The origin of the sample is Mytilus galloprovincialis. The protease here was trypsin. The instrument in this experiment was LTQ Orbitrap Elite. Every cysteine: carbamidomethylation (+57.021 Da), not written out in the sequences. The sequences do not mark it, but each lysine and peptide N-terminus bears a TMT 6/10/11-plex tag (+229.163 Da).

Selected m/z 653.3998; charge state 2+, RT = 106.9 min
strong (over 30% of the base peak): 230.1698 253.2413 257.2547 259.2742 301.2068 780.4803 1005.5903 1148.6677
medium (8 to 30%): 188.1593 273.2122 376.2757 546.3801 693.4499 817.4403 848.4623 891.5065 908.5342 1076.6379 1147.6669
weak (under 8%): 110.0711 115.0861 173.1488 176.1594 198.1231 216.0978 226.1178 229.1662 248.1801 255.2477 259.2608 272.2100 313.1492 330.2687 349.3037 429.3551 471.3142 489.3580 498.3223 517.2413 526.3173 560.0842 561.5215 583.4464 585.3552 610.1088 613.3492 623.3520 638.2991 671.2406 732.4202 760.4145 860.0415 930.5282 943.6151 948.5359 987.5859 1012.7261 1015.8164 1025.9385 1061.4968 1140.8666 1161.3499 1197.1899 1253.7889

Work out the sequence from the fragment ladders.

A precursor at m/z 653.3998 with charge 2+ means a neutral mass of 1304.785 Da.

y ions read from the C-terminal end; the starting point is water plus a proton (19.018):
y1 376.2757: +357.2579 = K(+229.16)
y2 489.3580: +113.0823 = L/I
y3 546.3801: +57.0221 = G
y4 693.4499: +147.0698 = F
y5 780.4803: +87.0304 = S
y6 908.5342: +128.0539 = Q
y7 1005.5903: +97.0561 = P
What is left from the last y ion to MH+: 300.20 = A with the terminal +229.16

b ions read from the N-terminal end; the starting point is a proton (1.007):
b1 301.2068: +300.1995 = A with the terminal +229.16
b3 526.3173: +225.1105 = possibly P + Q (order not shown)
b4 613.3492: +87.0319 = S
b5 760.4145: +147.0653 = F
b6 817.4403: +57.0258 = G
b7 930.5282: +113.0879 = L/I
MH+ - H2O - last b ion: 357.25 = K(+229.16)

The matching peptide is APQSFGLK; 1304.786 Da is its calculated mass. The mass differences alone cannot distinguish L from I.

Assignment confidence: 99%
Interpreted peaks: 1005.59 = y7 | 230.17 = intact tag | 301.21 = b1 | 780.48 = y5 | 273.21 = a1 | 376.28 = y1 | 546.38 = y3 | 693.45 = y4 | 817.44 = b6 | 908.53 = y6 | 891.51 = y6-NH3 | 489.36 = y2 | 313.15 = internal-PQS | 987.59 = y7-H2O | 732.42 = a5 | 498.32 = a3 | 526.32 = b3 | 760.41 = b5 | 613.35 = b4 | 585.36 = a4 | 930.53 = b7 | 517.24 = internal-PQSFG